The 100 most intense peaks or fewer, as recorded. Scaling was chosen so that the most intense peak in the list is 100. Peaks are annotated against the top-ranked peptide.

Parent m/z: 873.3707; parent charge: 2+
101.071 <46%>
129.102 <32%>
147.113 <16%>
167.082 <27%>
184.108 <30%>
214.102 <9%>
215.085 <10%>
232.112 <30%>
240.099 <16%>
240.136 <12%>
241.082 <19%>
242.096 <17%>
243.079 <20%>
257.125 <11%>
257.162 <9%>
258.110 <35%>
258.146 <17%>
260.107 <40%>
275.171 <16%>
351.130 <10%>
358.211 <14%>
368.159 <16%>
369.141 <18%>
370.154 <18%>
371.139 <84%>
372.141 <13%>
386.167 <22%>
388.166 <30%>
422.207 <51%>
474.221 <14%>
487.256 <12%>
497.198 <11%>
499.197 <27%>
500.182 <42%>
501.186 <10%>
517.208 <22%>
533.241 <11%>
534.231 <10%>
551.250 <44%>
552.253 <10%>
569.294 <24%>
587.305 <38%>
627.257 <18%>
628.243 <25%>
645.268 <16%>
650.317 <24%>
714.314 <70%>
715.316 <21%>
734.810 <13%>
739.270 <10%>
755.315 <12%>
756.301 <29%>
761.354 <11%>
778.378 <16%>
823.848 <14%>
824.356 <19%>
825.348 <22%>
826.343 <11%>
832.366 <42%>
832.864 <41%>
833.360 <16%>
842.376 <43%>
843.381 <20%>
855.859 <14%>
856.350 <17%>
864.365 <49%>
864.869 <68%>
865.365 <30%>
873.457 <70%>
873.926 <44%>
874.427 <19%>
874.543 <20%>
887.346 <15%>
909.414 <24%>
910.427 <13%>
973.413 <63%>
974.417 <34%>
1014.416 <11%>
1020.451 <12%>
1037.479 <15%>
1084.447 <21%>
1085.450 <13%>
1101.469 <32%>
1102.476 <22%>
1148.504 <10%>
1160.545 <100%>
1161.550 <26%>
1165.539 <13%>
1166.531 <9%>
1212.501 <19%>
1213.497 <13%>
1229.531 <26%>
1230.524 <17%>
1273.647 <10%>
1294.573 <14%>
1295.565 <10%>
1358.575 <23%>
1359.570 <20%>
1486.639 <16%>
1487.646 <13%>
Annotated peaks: 371.139 = b3-NH3, 714.314 = y5, 864.869 = parent-H2O^2+i, 973.413 = y7, 422.207 = y3, 864.365 = parent-H2O^2, 101.071 = a1, 551.250 = y4, 842.376 = y6, 500.182 = b4-NH3, 260.107 = b2, 258.110 = internal QE, 974.417 = y7+i, 1101.469 = y8, 129.102 = y1-H2O, 388.166 = b3, 232.112 = a2, 865.365 = parent-H2O^2+2i, 756.301 = b6-NH3, 499.197 = b4-H2O, 1229.531 = y9, 628.243 = b5-NH3, 909.414 = y7-CH4SO, 650.317 = y5-CH4SO, 1358.575 = y10, 517.208 = b4, 1102.476 = y8+i, 825.348 = y6-NH3, 386.167 = internal QEQ, 715.316 = y5+i, 1084.447 = y8-NH3, 1359.570 = y10+i, 843.381 = y6+i, 243.079 = b2-NH3, 1212.501 = y9-NH3, 824.356 = y6-H2O, 370.154 = b3-H2O, 627.257 = b5-H2O, 258.146 = y2-NH3, 242.096 = b2-H2O, 1230.524 = y9+i, 645.268 = b5, 1486.639 = y11, 778.378 = y6-CH4SO, 240.099 = internal QE-H2O, 368.159 = internal QEQ-H2O, 275.171 = y2, 147.113 = y1, 1037.479 = y8-CH4SO, 887.346 = b7-NH3, 1294.573 = y10-CH4SO, 358.211 = y3-CH4SO, 1487.646 = y11+i, 372.141 = b3-NH3+i, 1165.539 = y9-CH4SO, 734.810 = y11-H2O^2, 1085.450 = y8-NH3+i, 1213.497 = y9-NH3+i, 755.315 = b6-H2O, 257.125 = internal QQ, 533.241 = y4-H2O, 1014.416 = b8-H2O, 552.253 = y4+i, 501.186 = b4-NH3+i, 257.162 = y2-H2O
Likeliest peptide: QMQEQQMQYEM[+15.9949]QK
Estimated probability: 0.99
Monoisotopic mass: 1744.7219 Da
Precursor mass error: +2.8 ppm
Intensity explained: 68%
Cleavages seen: 11 of 12
Protein match: DNA-binding protein MMP0157 (MMP0157, Q6M0W1)
Residues: 32-44
Taxon: Methanococcus maripaludis
Observed mass: 1744.727 Da

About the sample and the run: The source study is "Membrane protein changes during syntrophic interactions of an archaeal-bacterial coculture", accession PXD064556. Species listed for the study: Nitratidesulfovibrio vulgaris str. Hildenborough and Methanococcus maripaludis S2. Sample conditions: treatment: monoculture; material: whole cells; medium: CCMA medium, anaerobic, 37 °C; time: stationary phase. The protein sample was treated with trypsin for digestion. For these measurements the instrument was Orbitrap Exploris 480 and fragmentation was done by HCD.